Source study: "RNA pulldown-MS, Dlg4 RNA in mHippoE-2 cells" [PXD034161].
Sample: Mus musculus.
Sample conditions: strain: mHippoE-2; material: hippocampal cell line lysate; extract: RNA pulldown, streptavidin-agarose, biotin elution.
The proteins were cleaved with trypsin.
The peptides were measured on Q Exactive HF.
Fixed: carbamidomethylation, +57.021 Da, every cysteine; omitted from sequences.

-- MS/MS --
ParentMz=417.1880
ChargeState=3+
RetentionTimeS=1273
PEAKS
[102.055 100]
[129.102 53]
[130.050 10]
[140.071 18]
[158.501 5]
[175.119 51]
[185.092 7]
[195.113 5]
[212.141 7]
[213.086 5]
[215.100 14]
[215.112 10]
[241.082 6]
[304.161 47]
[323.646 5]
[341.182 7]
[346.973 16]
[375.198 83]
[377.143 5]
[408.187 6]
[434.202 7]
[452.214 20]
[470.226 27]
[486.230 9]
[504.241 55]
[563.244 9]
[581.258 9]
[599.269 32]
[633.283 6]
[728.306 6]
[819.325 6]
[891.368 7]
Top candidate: ETKEEEEAER (confidence 0.99)
Molecular formula: C49H80N14O24
Calculated mass: 1248.5470 Da
Precursor mass error: -3.9 ppm
Matched intensity: 67%
Measured neutral mass: 1248.542 Da
Residues whose order the peaks leave open: E1-K3
Fragment annotation: 102.055 is a1, 175.119 is y1, 213.086 is b2-18, 304.161 is y2, 341.182 is b3-18, 375.198 is y3, 470.226 is b4-18, 486.230 is y4-18, 504.241 is y4, 599.269 is b5-18, 633.283 is y5, 728.306 is b6-18, 891.368 is y7